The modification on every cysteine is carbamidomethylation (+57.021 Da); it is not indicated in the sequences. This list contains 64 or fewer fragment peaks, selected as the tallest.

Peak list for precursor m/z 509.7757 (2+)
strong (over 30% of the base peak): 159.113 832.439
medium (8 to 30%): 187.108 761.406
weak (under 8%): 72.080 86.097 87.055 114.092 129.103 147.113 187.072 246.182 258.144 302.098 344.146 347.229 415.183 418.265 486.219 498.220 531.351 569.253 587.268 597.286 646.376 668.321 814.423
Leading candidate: SVADDLATVK
Estimated confidence: 99%
Theoretical neutral mass: 1017.5342 Da | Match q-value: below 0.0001 | Protein match: Endocytosis protein 3 (SMACR_01000, A0A8S8ZLS1) | Protein's organism: Sordaria macrospora | Neutral mass: 1017.537 Da | Order not shown by the fragments: S1-V2
Ions assigned: 72.080 [imm V]; 86.097 [imm L/I]; 129.103 [y1-H2O]; 147.113 [y1]; 159.113 [a2]; 187.072 [AD internal]; 187.108 [b2]; 246.182 [y2]; 258.144 [b3]; 302.098 [ADD internal]; 344.146 [DDL internal]; 347.229 [y3]; 415.183 [ADDL internal]; 418.265 [y4]; 531.351 [y5]; 646.376 [y6]; 761.406 [y7]; 814.423 [y8-H2O]; 832.439 [y8]

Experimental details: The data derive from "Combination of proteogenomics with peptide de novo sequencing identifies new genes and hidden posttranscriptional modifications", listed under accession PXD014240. The origin of the sample is Sordaria macrospora. The sample: strain: R19027 (wild type); genotype: wild type; genome: PRJNA391581; material: mycelium; time: 7 days; medium: BMM liquid medium; method: trypsin digestion, pH 8. For digestion, trypsin was used.